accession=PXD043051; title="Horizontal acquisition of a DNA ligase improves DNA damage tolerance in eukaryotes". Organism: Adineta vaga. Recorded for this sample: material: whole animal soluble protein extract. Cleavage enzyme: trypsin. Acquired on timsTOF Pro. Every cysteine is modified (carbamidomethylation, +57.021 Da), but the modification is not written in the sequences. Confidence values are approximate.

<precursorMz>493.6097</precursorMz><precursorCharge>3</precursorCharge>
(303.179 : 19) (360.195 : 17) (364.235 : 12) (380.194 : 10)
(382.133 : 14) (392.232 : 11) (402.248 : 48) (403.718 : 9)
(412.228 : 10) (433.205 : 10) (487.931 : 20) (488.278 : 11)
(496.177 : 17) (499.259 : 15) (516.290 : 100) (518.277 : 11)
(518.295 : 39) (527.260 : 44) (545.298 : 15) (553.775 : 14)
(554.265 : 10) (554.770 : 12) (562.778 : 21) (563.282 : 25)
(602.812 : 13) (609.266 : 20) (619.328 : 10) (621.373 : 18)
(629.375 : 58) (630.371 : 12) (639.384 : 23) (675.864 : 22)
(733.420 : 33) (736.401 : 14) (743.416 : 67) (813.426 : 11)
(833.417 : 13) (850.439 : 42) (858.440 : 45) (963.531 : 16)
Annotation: 303.18 = y2+; 402.25 = y3+; 487.93 = parent-NH3+++; 516.29 = y4+; 553.78 = y9-H2O++; 554.27 = y9-NH3++; 554.77 = y9-NH3++ 13C; 562.78 = y9++; 563.28 = y9++ 13C; 629.38 = y5+; 675.86 = y11++; 833.42 = b7-NH3+; 850.44 = b7+; 963.53 = b8+
Possible identities:
1. KILDENHLNVQR - strong, 95%
Modifications: none
Formula: C63H107N21O20
Calculated monoisotopic mass: 1477.8001 Da
Intensity explained: 45%
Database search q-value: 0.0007
Precursor neutral mass: 1477.807 Da
Order not shown by the fragments: D4-H7, Q11-R12